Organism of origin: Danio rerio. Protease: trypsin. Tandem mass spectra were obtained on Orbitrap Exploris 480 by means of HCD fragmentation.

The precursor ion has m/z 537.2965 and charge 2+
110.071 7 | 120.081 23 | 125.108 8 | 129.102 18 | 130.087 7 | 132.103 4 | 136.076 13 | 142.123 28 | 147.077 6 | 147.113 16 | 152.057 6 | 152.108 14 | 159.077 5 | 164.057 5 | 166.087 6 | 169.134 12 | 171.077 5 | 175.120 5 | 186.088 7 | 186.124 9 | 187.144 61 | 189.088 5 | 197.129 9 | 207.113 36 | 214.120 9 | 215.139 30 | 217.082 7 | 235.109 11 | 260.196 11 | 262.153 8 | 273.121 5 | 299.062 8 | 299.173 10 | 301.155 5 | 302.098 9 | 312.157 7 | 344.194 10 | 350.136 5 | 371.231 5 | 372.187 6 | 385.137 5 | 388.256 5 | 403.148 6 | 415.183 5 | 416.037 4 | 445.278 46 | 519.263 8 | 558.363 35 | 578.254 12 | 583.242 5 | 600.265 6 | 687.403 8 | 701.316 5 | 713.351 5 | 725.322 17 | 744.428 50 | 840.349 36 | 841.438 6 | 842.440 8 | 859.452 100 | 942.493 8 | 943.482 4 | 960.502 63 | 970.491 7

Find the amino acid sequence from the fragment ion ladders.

The precursor at m/z 537.2965, charge 2+, has a neutral mass of 1072.578 Da.

Beginning at water plus a proton (19.018), read the y ions from the C-terminus:
y1 147.113: +128.095 = K
y2 260.196: +113.083 = L/I
y3 388.256: +128.060 = Q
y4 445.278: +57.022 = G
y5 558.363: +113.085 = L/I
y6 687.403: +129.040 = E
y7 744.428: +57.025 = G
y8 859.452: +115.024 = D
y9 960.502: +101.050 = T
Step from the last y ion to MH+: 113.08 = L/I

Matched peptide: LTDGEIGQLK. Calculated mass: 1072.576 Da. Note that the steps do not separate L from I.

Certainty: very high
Peak labels:
129.102  y1-H2O+
130.087  y1-NH3+
147.113  y1+
186.088  internal GQ
187.144  a2+
189.088  internal TD-CO
197.129  b2-H2O+
215.139  b2+
217.082  internal TD
260.196  y2+
299.173  internal IGQ
302.098  internal DGE
312.157  b3-H2O+
371.231  y3-NH3+
388.256  y3+
403.148  internal TDGE
415.183  internal DGEI
445.278  y4+
558.363  y5+
687.403  y6+
744.428  y7+
841.438  y8-H2O+
859.452  y8+
942.493  y9-H2O+
943.482  y9-NH3+
960.502  y9+